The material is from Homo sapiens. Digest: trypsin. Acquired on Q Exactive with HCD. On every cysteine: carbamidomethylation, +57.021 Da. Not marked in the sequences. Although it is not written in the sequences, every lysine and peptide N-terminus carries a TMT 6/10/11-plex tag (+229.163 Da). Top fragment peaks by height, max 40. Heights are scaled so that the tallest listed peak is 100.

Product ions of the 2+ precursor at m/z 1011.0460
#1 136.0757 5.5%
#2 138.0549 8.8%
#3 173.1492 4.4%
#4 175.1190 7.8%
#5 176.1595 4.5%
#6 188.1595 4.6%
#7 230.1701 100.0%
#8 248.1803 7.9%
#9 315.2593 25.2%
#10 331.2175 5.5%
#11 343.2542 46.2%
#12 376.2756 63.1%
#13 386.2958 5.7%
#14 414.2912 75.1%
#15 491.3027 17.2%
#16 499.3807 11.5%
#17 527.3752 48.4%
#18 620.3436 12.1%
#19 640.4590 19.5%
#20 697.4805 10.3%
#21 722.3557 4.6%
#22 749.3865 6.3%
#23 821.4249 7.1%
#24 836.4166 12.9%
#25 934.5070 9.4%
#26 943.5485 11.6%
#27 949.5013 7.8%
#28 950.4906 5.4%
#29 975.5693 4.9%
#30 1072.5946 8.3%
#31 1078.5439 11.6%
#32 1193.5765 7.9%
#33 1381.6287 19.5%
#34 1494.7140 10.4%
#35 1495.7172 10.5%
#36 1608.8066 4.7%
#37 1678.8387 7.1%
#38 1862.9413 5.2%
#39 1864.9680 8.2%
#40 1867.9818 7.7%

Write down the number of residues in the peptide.
A total of 14 residues.

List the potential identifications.
IAILGMDELSEEDK
Probability correct: 99%
Not ruled out: -

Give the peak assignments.
intact tag: 230.17
b(2): 414.29
y(1): 376.28
b(3): 527.38
b(1): 343.25
a(1): 315.26
b(4): 640.46
y(10): 1381.63
y(2): 491.30
y(5): 836.42
y(3): 620.34
y(7): 1078.54
b(7): 943.55
a(3): 499.38
y(11) M+1: 1495.72
y(11): 1494.71
b(5): 697.48
b(8): 1072.59
y(8): 1193.58
y(6): 949.50
y(13): 1678.84
y(4): 749.39
a(2): 386.30

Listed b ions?
b1, b2, b3, b4, b5, b7 and b8.